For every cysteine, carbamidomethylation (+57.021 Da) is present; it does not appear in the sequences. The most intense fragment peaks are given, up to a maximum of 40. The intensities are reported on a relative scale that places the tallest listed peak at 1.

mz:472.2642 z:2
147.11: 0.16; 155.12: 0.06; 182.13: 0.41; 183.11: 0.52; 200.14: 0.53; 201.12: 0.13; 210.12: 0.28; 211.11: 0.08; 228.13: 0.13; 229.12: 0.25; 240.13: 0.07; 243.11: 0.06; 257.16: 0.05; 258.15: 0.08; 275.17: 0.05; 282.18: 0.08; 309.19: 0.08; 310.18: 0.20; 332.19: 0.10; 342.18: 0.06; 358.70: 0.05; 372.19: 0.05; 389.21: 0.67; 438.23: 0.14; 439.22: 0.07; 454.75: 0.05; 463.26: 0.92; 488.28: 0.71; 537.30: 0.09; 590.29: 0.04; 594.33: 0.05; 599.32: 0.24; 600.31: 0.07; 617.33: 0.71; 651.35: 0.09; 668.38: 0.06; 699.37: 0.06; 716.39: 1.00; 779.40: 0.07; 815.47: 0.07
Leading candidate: QVVEVGGQK, probability 99%
Modified residues: none
Chemical formula: C40H70N12O14
Bonds covered: 8 of 8
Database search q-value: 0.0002
Observed mass: 942.514 Da
Residues the ladder does not order: none
Explained peaks: 147.11 is y1, 200.14 is a2, 201.12 is int. VE-CO, 210.12 is b2-H2O, 211.11 is b2-NH3, 228.13 is b2, 229.12 is int. VE, 243.11 is int. GGQ, 257.16 is y2-H2O, 258.15 is y2-NH3, 275.17 is y2, 309.19 is b3-H2O, 310.18 is b3-NH3, 332.19 is y3, 342.18 is int. VGGQ, 358.70 is y7^2, 372.19 is y4-NH3, 389.21 is y4, 438.23 is b4-H2O, 439.22 is b4-NH3, 463.26 is parent-H2O^2, 488.28 is y5, 537.30 is b5-H2O, 594.33 is b6-H2O, 599.32 is y6-H2O, 617.33 is y6, 651.35 is b7-H2O, 699.37 is y7-NH3, 716.39 is y7, 779.40 is b8-H2O, 815.47 is y8

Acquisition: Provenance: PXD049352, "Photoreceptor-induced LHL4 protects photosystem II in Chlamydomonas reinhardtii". In terms of species, the sample is from Chlamydomonas reinhardtii. The peptides result from digestion with trypsin. Instrument of acquisition: Orbitrap Exploris 480.